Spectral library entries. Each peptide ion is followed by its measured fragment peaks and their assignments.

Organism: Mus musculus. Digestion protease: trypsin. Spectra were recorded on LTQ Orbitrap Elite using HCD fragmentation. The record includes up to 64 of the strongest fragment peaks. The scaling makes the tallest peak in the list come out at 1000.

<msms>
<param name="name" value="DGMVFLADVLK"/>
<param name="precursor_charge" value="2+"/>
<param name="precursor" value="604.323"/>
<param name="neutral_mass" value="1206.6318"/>
<mzs>120.080 129.102 136.075 143.117 147.112 159.091 173.128 175.119 178.284 185.164 197.128 199.180 201.123 203.121 207.113 219.149 227.176 228.134 233.165 235.108 244.165 259.075 260.197 261.159 270.109 276.102 304.096 350.135 359.266 403.164 447.228 474.294 477.242 504.254 517.309 545.328 546.300 547.344 576.307 588.340 617.340 636.357 653.879 658.414 659.408 666.376 673.857 689.393 690.328 693.379 695.331 716.405 731.401 748.414 748.745 764.419 772.086 788.436 788.926 805.484 817.453 831.438 904.554 912.474</mzs>
<intensities>509 355 246 96 111 105 66 149 148 96 57 83 120 54 112 65 61 53 61 68 129 76 88 79 64 58 640 162 70 97 67 84 104 117 72 194 100 122 127 121 90 56 57 325 89 53 74 69 79 190 55 74 53 53 53 197 51 91 74 1000 100 77 416 55</intensities>
<ann>"immonium F" "y1-H2O" "" "" "y1" "" "" "" "" "" "" "" "" "" "" "" "" "" "internal-FL-CO" "" "" "" "y2" "internal-FL" "" "a3" "b3" "" "y3" "b4" "" "y4" "" "" "" "y5" "" "" "" "" "" "" "" "y6" "" "" "" "" "" "" "" "" "" "" "" "" "" "" "" "y7" "" "" "y8" ""</ann>
</msms>
How sure: very high

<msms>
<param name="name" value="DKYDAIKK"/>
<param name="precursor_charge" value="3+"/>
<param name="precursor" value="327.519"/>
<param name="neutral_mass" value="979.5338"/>
<mzs>120.081 127.087 129.102 130.086 136.062 136.075 139.087 146.081 147.102 147.113 155.082 157.134 159.113 164.092 173.129 174.992 175.119 176.995 178.279 184.108 194.650 199.108 209.092 226.082 226.119 226.155 227.104 230.168 240.135 242.186 244.129 251.000 251.102 257.198 258.182 275.208 279.098 283.501 289.177 292.505 302.150 310.185 321.515 321.845 330.060 344.977 348.071 350.136 361.192 369.214 388.292 389.182 390.170 407.194 420.079 438.253 453.209 459.329 488.215 501.303 522.220 574.356 593.258 636.320</mzs>
<intensities>83 28 569 79 1000 180 17 25 153 106 25 46 23 253 38 125 54 77 23 23 16 35 46 23 77 20 28 94 20 32 32 22 22 37 32 156 43 90 16 23 21 36 24 41 61 96 222 26 19 87 67 26 17 36 24 16 31 64 19 35 75 78 32 17</intensities>
<ann>"" "" "y1-H2O" "y1-NH3" "" "immonium Y" "" "" "" "y1" "" "" "" "" "" "" "" "" "" "" "y3^2" "" "" "" "b2-H2O" "" "b2-NH3" "y4^2" "" "" "b2" "" "" "y2-H2O" "y2-NH3" "y2" "" "" "y7^3" "" "" "" "prec-H2O^3" "prec-NH3^3" "" "" "" "internal-YDA" "" "y6^2" "y3" "b3-H2O" "b3-NH3" "b3" "" "" "" "y4" "" "" "b4" "y5" "b5" ""</ann>
</msms>
How sure: very high

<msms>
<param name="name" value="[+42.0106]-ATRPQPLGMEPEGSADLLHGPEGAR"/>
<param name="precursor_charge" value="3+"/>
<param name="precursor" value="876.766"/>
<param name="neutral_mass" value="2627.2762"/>
<mzs>129.080 129.102 143.531 158.071 158.127 169.134 173.039 175.119 178.279 178.299 195.087 199.107 209.241 226.119 227.102 230.465 284.125 303.176 343.205 362.180 371.205 432.241 528.250 529.274 557.218 586.293 596.315 640.325 648.381 723.353 736.355 753.370 753.870 806.447 836.435 863.472 870.768 871.087 949.524 966.518 994.513 1017.488 1064.546 1095.563 1123.550 1135.576 1222.602 1279.644 1349.641 1505.725 1679.770 1792.838 1905.912 1906.958</mzs>
<intensities>42 173 43 40 49 58 51 177 378 132 49 94 49 99 128 52 119 169 54 358 136 91 67 245 223 905 406 134 232 891 75 290 331 226 348 403 110 107 211 84 343 94 199 325 1000 99 94 154 108 346 231 85 109 110</intensities>
<ann>"" "" "" "" "" "" "" "y1" "" "" "internal-HG" "internal-EP-CO" "" "b4-NH3^2" "internal-EP" "" "internal-PEG" "y3" "a3" "y7^2" "b3" "b8^2" "internal-PLGME" "y5" "internal-PEGSAD" "y6" "b5" "y13^2" "" "y7" "" "y15^2" "y15^2 isotope" "b7" "y8" "b8" "prec-H2O^3" "prec-NH3^3" "y9" "a9" "b9" "" "y10" "a10" "b10" "y11" "y12" "y13" "b12" "y15" "b16" "b17" "b18" ""</ann>
</msms>
How sure: very high